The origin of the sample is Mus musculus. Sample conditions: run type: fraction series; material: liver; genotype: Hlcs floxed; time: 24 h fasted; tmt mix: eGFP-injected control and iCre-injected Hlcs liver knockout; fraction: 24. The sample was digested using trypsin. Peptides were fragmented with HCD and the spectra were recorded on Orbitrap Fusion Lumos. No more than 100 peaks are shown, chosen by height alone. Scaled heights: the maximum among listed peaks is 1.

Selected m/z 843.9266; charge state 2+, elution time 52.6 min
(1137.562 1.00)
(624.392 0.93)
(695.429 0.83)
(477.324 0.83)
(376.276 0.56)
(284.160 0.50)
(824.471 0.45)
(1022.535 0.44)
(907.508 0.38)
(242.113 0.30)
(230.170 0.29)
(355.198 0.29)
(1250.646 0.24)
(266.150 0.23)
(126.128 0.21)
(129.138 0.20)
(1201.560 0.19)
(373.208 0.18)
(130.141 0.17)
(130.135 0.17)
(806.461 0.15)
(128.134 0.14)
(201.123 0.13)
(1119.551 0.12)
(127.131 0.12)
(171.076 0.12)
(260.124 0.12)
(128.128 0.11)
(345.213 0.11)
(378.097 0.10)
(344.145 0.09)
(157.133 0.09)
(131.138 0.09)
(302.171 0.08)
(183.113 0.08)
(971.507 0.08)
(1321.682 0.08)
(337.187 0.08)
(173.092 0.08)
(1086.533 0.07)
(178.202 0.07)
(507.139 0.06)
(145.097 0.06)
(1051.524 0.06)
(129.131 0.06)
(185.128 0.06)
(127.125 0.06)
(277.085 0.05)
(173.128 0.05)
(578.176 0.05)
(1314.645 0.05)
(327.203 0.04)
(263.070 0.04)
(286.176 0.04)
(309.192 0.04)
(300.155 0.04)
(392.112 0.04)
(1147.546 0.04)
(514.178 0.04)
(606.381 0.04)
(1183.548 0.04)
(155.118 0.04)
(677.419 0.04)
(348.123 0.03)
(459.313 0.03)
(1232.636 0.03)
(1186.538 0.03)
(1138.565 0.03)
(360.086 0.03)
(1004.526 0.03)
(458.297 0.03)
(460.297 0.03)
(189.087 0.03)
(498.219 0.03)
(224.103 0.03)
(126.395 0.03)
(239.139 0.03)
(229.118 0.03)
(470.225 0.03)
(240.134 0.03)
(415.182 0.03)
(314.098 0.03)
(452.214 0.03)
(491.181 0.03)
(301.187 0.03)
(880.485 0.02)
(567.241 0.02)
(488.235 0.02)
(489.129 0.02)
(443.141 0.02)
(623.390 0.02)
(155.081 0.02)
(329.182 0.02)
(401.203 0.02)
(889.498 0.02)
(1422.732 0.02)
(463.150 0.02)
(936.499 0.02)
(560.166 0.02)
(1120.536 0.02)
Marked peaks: 126.128 [reporter ion] | 127.125 [reporter ion] | 127.131 [reporter ion] | 128.128 [reporter ion] | 128.134 [reporter ion] | 129.131 [reporter ion] | 129.138 [reporter ion] | 130.135 [reporter ion] | 130.141 [reporter ion] | 131.138 [reporter ion] | 145.097 [TA-CO internal] | 155.081 [TA-H2O internal] | 157.133 [AI-CO internal] | 171.076 [ST-H2O internal] | 173.092 [TA internal] | 173.128 [a2] | 183.113 [b2-H2O] | 185.128 [AI internal] | 189.087 [ST internal] | 201.123 [b2] | 229.118 [ID internal] | 230.170 [cleaved tag] | 242.113 [STA-H2O internal] | 260.124 [STA internal] | 263.070 [DM[Oxidation] internal] | 277.085 [M[Oxidation]E internal] | 284.160 [b3-H2O] | 286.176 [TAI internal] | 300.155 [AID internal] | 302.171 [b3] | 344.145 [IDD internal] | 345.213 [a4] | 348.123 [M[Oxidation]EA internal] | 355.198 [b4-H2O] | 373.208 [b4] | 376.276 [y1] | 378.097 [DDM[Oxidation] internal] | 392.112 [DM[Oxidation]E internal] | 401.203 [TAID internal] | 415.182 [AIDD internal] | 459.313 [y2-H2O] | 460.297 [y2-NH3] | 463.150 [DM[Oxidation]EA internal] | 477.324 [y2] | 491.181 [IDDM[Oxidation] internal] | 507.139 [DDM[Oxidation]E internal] | 606.381 [y3-H2O] | 624.392 [y3] | 677.419 [y4-H2O] | 695.429 [y4] | 806.461 [y5-H2O] | 824.471 [y5] | 907.508 [y6-CH4SO] | 971.507 [y6] | 1022.535 [y7-CH4SO] | 1086.533 [y7] | 1137.562 [y8-CH4SO] | 1138.565 [y8-CH4SO iso1] | 1183.548 [y8-H2O] | 1201.560 [y8] | 1250.646 [y9-CH4SO] | 1314.645 [y9] | 1321.682 [y10-CH4SO] | 1422.732 [y11-CH4SO]
Suggested sequence: ISTAIDDM[Oxidation]EAFTK[TMT6plex], probability 0.99
PTMs: oxidation on M8 and a TMT 6/10/11-plex tag on K13 | Explained intensity: 88% | Bonds covered: 11 of 12 | Residues whose order the peaks leave open: I1-S2